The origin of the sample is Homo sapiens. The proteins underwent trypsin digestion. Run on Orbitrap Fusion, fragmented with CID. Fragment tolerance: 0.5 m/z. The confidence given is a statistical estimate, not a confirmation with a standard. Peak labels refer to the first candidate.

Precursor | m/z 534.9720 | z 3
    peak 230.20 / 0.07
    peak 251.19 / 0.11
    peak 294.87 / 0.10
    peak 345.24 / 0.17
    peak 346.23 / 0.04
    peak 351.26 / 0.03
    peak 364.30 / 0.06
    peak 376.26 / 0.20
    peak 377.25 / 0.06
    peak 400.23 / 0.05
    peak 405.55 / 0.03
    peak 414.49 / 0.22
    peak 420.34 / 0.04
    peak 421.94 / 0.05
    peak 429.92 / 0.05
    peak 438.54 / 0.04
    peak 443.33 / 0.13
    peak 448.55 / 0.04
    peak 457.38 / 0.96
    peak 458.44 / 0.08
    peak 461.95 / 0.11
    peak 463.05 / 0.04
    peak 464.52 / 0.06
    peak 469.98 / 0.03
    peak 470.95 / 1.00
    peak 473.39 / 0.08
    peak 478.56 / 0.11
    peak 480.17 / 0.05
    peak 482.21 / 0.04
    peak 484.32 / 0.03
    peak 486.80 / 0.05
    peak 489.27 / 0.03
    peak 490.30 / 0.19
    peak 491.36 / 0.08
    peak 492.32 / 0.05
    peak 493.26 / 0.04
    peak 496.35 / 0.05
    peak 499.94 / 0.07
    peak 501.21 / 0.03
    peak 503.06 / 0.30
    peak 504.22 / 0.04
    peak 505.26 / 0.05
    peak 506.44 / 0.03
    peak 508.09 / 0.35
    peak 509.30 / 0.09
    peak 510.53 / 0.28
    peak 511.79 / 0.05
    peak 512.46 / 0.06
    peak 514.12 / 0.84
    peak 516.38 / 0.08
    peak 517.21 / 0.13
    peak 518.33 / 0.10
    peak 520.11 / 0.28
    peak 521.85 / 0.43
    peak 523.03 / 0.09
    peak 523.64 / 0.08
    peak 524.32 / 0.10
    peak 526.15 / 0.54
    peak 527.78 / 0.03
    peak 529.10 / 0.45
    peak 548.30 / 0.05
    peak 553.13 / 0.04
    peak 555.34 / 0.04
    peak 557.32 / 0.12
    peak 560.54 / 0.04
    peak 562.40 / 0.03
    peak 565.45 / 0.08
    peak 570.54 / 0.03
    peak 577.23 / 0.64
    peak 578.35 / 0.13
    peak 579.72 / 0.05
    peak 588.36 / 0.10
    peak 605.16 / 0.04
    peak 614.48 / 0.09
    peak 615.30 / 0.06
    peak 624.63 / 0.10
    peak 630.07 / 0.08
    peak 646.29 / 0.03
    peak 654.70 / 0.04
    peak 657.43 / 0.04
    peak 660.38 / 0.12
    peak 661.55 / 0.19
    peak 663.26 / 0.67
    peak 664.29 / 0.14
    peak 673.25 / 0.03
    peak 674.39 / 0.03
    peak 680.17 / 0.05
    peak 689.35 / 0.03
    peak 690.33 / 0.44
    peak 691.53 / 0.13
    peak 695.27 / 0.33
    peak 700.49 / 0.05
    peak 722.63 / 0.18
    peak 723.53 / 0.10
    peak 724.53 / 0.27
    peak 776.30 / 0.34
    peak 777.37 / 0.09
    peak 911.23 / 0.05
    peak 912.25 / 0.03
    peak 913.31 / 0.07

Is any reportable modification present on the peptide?
Yes, namely a TMT 6/10/11-plex tag on the N-terminus and a TMT 6/10/11-plex tag on K10.

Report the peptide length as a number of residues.
10 amino acid residues.

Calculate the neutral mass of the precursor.
Evaluating 3 × (m/z − 1.00728) gives 1601.894 Da.

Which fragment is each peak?
y1 +K(+229.16) 376.26, y2 +N 490.30, y3 +S 577.23, y4 +I 690.33, y5(2+) +H 414.49, y6(2+) +L 470.95, b4 663.26, b5 +L 776.30, b6 +H 913.31, b6(2+) 457.38, b7(2+) +I 514.12, b8(2+) +S 557.32, b9(2+) +N 614.48, parent-H2O(3+) 529.10, y2+i 491.36, y3+i 578.35, b4+i 664.29, b5+i 777.37

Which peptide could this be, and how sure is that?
{"(+229.16)-FGNDLHISNK(+229.16)": "very strong"}

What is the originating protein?
Death-associated protein kinase 1 (DAPK1, P53355), residues 918 to 927.

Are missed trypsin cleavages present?
No, none.

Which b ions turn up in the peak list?
b4, b5, b6, b7, b8 and b9.